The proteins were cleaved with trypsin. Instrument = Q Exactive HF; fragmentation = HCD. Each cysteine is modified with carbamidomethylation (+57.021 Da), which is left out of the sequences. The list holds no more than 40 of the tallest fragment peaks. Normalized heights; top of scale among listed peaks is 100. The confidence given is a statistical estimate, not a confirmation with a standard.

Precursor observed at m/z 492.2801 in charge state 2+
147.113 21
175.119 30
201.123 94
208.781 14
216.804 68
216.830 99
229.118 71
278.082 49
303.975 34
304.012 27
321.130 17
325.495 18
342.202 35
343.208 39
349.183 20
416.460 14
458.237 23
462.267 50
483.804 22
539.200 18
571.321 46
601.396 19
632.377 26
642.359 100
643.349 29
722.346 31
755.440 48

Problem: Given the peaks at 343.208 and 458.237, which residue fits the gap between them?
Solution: Peak-to-peak difference 115.029; matches aspartate (D), residue mass 115.027.

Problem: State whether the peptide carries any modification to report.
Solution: No modifications to list.

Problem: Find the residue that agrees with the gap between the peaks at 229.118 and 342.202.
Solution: A gap of 113.084 fits leucine or isoleucine (L/I), residue mass 113.084.

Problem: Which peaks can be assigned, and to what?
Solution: 175.119 [y1 +R], 343.208 [y3 +AP], 458.237 [y4 +D], 571.321 [y5 +I], 642.359 [y6 +A], 755.440 [y7 +L], 229.118 [b2 +DL], 342.202 [b3 +L], 201.123 [a2]

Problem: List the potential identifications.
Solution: DLLAIDAPR
Confidence: 99%
Not ruled out: none found

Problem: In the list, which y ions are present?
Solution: y1, y3, y4, y5, y6 and y7.

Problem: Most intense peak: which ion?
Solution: The peak at m/z 642.359 is y6: the last 6 residues (AIDAPR), charge 1+.